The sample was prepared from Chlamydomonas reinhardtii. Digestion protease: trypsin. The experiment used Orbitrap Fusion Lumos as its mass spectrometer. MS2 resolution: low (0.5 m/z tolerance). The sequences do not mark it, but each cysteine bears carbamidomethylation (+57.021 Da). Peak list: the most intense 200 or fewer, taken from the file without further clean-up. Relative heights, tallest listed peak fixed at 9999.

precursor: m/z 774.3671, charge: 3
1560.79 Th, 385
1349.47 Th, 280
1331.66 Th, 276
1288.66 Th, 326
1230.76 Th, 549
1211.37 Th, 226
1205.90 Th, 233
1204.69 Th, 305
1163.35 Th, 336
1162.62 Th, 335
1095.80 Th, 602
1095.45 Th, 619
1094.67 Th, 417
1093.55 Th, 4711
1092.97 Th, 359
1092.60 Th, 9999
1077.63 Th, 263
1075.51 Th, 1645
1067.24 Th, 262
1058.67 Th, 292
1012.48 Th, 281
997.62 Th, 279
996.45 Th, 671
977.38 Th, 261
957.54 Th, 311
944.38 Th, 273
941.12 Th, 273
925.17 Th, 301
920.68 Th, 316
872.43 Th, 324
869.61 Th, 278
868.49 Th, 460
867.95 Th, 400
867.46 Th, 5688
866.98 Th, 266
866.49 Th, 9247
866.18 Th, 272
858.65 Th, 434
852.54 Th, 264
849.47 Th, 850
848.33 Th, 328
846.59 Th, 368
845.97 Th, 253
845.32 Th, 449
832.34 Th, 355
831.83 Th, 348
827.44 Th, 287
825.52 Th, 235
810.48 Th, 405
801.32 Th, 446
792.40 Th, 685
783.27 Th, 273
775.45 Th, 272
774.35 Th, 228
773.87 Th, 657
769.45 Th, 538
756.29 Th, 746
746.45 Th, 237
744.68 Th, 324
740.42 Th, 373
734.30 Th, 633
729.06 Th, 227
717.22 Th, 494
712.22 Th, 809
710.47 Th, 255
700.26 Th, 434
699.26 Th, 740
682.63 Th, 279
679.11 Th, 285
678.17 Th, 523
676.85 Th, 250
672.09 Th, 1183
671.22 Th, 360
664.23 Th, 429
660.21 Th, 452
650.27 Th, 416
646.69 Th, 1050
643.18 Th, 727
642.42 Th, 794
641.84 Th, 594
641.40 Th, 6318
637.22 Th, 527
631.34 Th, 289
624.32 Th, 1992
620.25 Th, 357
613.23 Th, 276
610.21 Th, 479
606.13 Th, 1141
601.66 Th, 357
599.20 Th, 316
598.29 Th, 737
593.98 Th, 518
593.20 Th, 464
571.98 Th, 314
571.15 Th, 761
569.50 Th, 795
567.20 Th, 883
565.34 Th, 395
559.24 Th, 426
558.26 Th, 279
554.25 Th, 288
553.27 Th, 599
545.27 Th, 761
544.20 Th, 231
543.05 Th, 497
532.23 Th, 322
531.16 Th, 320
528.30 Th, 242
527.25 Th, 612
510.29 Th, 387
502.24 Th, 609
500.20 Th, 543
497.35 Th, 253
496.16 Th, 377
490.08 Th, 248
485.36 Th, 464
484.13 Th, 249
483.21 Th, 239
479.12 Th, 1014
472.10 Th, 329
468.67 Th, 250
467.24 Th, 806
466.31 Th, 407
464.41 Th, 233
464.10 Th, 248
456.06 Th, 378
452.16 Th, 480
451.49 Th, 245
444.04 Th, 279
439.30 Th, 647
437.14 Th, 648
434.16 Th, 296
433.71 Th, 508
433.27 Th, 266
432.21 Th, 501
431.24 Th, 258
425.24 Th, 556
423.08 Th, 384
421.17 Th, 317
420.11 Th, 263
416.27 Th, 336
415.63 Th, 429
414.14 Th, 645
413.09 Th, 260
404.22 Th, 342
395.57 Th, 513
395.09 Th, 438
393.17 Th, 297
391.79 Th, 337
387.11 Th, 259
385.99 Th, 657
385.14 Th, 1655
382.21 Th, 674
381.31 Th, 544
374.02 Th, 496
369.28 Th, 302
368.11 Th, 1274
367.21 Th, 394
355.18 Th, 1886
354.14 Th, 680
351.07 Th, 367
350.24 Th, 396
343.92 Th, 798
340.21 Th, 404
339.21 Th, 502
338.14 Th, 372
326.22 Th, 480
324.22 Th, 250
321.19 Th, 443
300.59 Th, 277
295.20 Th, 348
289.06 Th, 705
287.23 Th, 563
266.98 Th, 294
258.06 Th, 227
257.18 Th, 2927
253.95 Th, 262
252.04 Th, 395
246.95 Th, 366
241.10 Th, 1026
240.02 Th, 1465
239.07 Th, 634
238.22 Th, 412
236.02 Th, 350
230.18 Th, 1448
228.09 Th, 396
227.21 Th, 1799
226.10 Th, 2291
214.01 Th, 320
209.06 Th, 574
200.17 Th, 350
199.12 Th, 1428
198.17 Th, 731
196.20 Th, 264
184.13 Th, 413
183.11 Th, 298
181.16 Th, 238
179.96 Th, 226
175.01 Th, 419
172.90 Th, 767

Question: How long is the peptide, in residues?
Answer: 22 residues.

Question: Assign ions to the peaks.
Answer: y3 +QLR = 416.27, y5 +PQ = 641.40, y6 +Q = 769.45, y6²⁺ = 385.14, y7 +P = 866.49, y9 +PE = 1092.60, b3 +DGG = 230.18, b6 +GGS = 431.24, b9 +SAQ = 717.22, b10 +Q = 845.32, y5-NH3 = 624.32, y7-NH3 = 849.47, b13-H2O²⁺ = 606.13, y20²⁺ or y9-NH3 = 1075.51

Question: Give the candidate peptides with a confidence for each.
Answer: DGGGGSSAQQQQQPEPQPQQLR [99%]

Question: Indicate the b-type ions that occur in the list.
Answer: b3, b6, b9 and b10.

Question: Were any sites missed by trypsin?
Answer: Zero.

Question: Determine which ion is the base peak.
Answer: The identity of the m/z 1092.60 peak is y9: the last 9 residues (PEPQPQQLR), charge 1+.

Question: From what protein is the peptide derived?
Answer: Uncharacterized protein (CHLRE_16g693200v5, A0A2K3CSI5), residues 258 to 279.